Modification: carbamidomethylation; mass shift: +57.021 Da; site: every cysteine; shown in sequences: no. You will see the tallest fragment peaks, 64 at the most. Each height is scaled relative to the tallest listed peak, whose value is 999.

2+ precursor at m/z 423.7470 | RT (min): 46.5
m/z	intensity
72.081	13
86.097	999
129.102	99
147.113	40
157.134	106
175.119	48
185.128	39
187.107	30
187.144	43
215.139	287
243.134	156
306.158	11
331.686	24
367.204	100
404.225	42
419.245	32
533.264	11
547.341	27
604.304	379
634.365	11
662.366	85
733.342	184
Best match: LADKIMR (confidence 99%)
PTMs: none; Monoisotopic mass: 845.4793 Da; Error: +0.2 ppm; Matched intensity: 53%; Cleavages seen: 6 of 6; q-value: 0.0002; Taxon: Pseudomonas putida; Measured neutral mass: 845.479 Da
Identified fragments:
- 86.097: immonium L/I
- 157.134: a2
- 367.204: y6^2
- 662.366: y5
- 175.119: y1
- 185.128: b2
- 419.245: y3
- 547.341: y4
- 331.686: y5^2
- 306.158: y2

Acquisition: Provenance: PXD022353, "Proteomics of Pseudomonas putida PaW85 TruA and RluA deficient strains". The biological material was derived from Pseudomonas putida KT2440. Sample details: strain: PaW85 (KT2440 isogenic); material: whole cells; genotype: rluA deletion; medium: M9 glucose + casamino acids; time: mid-log phase. Digestion of the proteins employed trypsin. Measured on LTQ Orbitrap XL.